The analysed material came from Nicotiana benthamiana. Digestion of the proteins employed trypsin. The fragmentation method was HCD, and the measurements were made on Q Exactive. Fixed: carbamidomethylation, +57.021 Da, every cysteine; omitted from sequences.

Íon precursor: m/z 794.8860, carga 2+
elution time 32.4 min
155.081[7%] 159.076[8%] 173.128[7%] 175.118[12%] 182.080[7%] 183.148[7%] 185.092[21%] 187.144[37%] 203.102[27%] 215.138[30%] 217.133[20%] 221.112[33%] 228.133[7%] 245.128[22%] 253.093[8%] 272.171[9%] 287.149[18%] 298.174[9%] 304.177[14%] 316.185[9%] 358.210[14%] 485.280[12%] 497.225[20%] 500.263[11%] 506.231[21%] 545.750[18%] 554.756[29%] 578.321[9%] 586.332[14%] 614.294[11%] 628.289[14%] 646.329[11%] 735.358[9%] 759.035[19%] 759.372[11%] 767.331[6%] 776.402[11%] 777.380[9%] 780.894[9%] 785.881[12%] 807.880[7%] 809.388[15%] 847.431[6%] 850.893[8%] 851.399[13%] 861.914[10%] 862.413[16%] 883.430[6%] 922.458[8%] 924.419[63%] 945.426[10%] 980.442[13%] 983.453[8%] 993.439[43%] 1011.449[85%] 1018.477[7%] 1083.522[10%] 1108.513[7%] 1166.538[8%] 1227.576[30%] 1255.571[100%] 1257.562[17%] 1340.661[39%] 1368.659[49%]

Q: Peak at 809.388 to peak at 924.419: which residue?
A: The observed gap, 115.031, agrees with the residue mass of aspartate (D), 115.027.

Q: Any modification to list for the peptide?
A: No modifications to list.

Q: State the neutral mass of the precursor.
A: Evaluating 2 × (m/z − 1.00728) gives 1587.757 Da.

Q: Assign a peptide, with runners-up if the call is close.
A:
  FRPSSAYDSPFLTT	high

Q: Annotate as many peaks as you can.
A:
1255.571 b11
1011.449 b9
924.419 b8
1368.659 b12
993.439 b9-18
1340.661 a12
187.144 int LT-28
221.112 y2
215.138 int LT
1227.576 a11
554.756 b10^2
203.102 y2-18
245.128 int PF
185.092 int PS
506.231 b9^2
497.225 b9-18^2
217.133 int PF-28
545.750 b10-18^2
287.149 b2-17
809.388 b7
304.177 b2
628.289 b11^2
358.210 int PFL
785.881 parent-18^2
646.329 b6
578.321 y5
735.358 b13^2
316.185 y3-18
159.076 int SA
983.453 a9
1108.513 b10

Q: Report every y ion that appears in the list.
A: y2 and y5.

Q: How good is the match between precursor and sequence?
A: The m/z should be 794.8857 in theory, so the error is +0.3 ppm.

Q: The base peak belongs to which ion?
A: That peak, m/z 1255.571, is b11: the first 11 residues (FRPSSAYDSPF), charge 1+.